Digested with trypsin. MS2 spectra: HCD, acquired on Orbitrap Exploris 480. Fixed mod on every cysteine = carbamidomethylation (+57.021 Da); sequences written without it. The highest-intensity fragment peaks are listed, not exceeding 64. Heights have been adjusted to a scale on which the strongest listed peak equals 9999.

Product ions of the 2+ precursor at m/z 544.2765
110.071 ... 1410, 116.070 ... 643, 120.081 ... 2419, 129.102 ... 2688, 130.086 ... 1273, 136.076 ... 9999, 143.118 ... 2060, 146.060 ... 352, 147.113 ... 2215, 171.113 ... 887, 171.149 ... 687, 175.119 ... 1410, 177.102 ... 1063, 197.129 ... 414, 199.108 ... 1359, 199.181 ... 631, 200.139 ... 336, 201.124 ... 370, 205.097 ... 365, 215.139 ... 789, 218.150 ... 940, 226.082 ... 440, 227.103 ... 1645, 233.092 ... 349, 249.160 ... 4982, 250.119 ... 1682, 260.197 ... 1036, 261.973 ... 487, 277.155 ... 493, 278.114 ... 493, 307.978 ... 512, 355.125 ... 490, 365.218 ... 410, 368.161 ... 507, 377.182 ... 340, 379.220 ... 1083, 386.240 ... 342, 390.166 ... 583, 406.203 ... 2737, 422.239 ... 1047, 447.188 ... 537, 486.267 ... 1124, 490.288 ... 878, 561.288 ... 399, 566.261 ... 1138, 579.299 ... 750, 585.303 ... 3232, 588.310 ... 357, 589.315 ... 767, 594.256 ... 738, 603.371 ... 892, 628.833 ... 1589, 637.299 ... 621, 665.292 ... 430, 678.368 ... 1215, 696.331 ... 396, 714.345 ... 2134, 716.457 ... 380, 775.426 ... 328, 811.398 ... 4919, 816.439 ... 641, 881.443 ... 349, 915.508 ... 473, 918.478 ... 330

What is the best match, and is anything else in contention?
{"LYPEYGFAK": "high"}

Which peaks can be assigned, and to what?
- y1, 147.113
- y2, 218.150
- y3, 365.218
- y4, 422.239
- y5, 585.303
- y6, 714.345
- y7, 811.398
- y7^2, 406.203
- b2, 277.155
- y1-18, 129.102
- y1-17, 130.086
- y2-18, 200.139
- y2-17, 201.124
- y6-18, 696.331
- a2, 249.160
- int. GF-28, 177.102
- int. PE-28, 199.108
- int. GF, 205.097
- int. PE, 227.103
- int. YGF, 368.161
- int. YPE, 390.166
- int. PEYG, 447.188
- int. PEYGF, 594.256
- int. PEYGFA, 665.292
- immonium F, 120.081
- immonium Y, 136.076

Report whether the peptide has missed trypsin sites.
No, none.

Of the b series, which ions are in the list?
b2.

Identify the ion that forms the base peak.
The ion at m/z 136.076 is immonium Y, corresponding to the immonium ion of tyrosine.

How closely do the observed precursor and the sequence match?
From the calculated m/z, 544.2766, an error of -0.1 ppm follows.